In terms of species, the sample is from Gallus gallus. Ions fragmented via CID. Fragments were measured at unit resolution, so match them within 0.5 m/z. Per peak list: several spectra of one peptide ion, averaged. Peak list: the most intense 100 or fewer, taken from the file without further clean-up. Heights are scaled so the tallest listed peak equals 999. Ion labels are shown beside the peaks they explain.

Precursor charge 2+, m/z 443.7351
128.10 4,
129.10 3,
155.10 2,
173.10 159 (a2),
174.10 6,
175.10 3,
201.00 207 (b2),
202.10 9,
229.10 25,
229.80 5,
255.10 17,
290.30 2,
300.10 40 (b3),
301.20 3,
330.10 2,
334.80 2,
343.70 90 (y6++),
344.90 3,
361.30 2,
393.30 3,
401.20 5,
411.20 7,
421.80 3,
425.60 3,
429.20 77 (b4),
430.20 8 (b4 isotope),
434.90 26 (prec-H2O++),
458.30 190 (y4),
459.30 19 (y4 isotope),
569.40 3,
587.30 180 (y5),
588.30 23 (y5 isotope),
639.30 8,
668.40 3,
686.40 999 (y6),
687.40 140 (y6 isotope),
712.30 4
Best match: TVVEPADR
How sure: 0.90
Lower-ranked matches: none close
Monoisotopic mass: 885.4556 Da; Backbone bonds with an ion: 3 of 7; Source protein: Vitellogenin-2 (VTG2, P02845); Protein's organism: Gallus gallus; Residues whose order the peaks leave open: T1-V2, P5-R8